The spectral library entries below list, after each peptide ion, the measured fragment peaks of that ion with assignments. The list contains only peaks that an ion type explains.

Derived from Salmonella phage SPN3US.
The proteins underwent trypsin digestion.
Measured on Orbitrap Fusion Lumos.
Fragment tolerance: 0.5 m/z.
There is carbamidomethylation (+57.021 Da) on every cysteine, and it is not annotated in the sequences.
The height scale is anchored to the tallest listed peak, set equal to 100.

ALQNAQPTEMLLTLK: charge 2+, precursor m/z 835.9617
-----
* 129.1=9 y1-H2O
* 147.1=10 y1
* 157.1=25 a2
* 185.1=23 b2
* 242.1=11 y2-H2O
* 243.1=16 y2-NH3
* 260.1=10 y2
* 313.2=19 b3
* 361.2=17 y3
* 410.1=14 b4-NH3
* 424.2=9 y7 2+
* 427.2=15 b4
* 474.2=18 y4
* 481.3=15 b5-NH3
* 498.2=33 b5
* 587.3=9 y5
* 609.3=9 b6-NH3
* 718.4=12 y6
* 948.4=9 y8
* 1045.5=100 y9
* 1046.5=14 y9 iso1
* 1156.5=18 y10-NH3
* 1173.5=12 y10
* 1244.5=11 y11
* 1358.7=8 y12
-----
ID confidence: high

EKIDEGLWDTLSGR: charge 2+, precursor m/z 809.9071
-----
* 157.1=6 y1-H2O
* 159.2=7 imm. W
* 175.1=16 y1
* 232.2=9 y2
* 240.1=100 b2-H2O
* 258.2=24 b2
* 302.1=16 y3-NH3
* 319.2=16 y3
* 343.3=6 a3
* 353.2=23 b3-H2O
* 371.2=50 b3
* 415.2=11 y4-NH3
* 432.3=11 y4
* 468.2=18 b4-H2O
* 486.2=16 b4
* 533.3=66 y5
* 597.3=8 b5-H2O
* 615.3=6 b5
* 648.3=35 y6
* 654.3=6 b6-H2O
* 745.3=15 y13 2+
* 800.9=23 precursor-H2O 2+
* 834.4=59 y7
* 947.4=19 y8
* 1004.4=71 y9
* 1005.4=7 y9 iso1
* 1115.5=9 y10-H2O
* 1133.5=34 y10
* 1248.5=53 y11
* 1249.5=8 y11 iso1
* 1361.5=30 y12
-----
ID confidence: high

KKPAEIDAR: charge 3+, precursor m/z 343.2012
-----
* 129.1=58 b2 2+
* 175.1=44 y1
* 213.1=11 b4 2+
* 246.2=100 y2
* 361.1=70 y3
* 425.2=13 b4
* 474.2=14 y4
* 554.3=7 b5
-----
ID confidence: high